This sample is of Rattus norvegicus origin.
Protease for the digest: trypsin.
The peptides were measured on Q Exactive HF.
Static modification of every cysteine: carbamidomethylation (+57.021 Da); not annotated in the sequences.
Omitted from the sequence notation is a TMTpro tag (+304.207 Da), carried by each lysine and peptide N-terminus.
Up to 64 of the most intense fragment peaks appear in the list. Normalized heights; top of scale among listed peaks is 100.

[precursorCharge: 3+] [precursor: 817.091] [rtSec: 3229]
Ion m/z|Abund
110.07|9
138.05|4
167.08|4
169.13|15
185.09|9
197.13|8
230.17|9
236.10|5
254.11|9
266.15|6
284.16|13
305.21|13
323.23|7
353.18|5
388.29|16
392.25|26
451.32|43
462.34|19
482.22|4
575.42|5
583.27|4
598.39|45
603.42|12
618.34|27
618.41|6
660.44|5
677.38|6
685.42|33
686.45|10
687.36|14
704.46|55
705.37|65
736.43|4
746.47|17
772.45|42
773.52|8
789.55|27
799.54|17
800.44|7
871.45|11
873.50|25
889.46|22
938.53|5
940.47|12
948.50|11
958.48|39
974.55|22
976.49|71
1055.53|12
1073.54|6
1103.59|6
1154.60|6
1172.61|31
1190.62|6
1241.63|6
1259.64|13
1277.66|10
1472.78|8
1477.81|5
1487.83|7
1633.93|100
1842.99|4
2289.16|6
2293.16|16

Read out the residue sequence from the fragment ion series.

The precursor m/z of 817.091 at charge 3+ translates to a neutral mass of 2448.251 Da.

y-ion series, C-terminus onward, starting at 19.018 (water plus a proton):
y1 451.32: +432.30 = K(+304.21)
y2 598.39: +147.07 = F
y3 685.42: +87.03 = S
y4 772.45: +87.03 = S
y5 873.50: +101.05 = T
y6 974.55: +101.05 = T
y7 1103.59: +129.04 = E
y8 1190.62: +87.03 = S
y9 1277.66: +87.04 = S
Gap from the last y ion to MH+: 1171.60 = a stretch of undetermined residues

The b ladder begins at 1.007 (a proton) and is read from the N-terminus:
b1 392.25: +391.24 = S with the terminal +304.21
b3 618.34: +226.09 = a gap that could be E + P
b4 705.37: +87.03 = S
b6 889.46: +184.09 = a gap that could be P + S
b7 976.49: +87.03 = S
b8 1073.54: +97.05 = P
b9 1172.61: +99.07 = V
b10 1259.64: +87.03 = S

Together the steps give S[226.09 Da]S[184.09 Da]SPVSSETTSSFK, with each open stretch written as its mass.

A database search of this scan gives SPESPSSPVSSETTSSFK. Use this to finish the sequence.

226.09: PE, 226.095 by calculation
184.09: PS, 184.085 by calculation
Peptide mass: 2448.252 Da (calculated).

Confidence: 99%
Fragment matches:
976.49	b7+
705.37	b4+
598.39	y2+
451.32	y1+
772.45	y4+
958.48	b7-H2O+
685.42	y3+
1172.61	b9+
618.34	b3+
392.25	b1+
873.50	y5+
974.55	y6+
889.46	b6+
169.13	int. PV-CO
687.36	b4-H2O+
284.16	int. SPV
305.21	intact tag
1259.64	b10+
1055.53	b8-H2O+
948.50	a7+
871.45	b6-H2O+
1277.66	y9+
185.09	int. SP
197.13	int. PV
1154.60	b9-H2O+
1241.63	b10-H2O+
1073.54	b8+
1103.59	y7+
1190.62	y8+
266.15	int. SPV-H2O
677.38	a4+
167.08	int. SP-H2O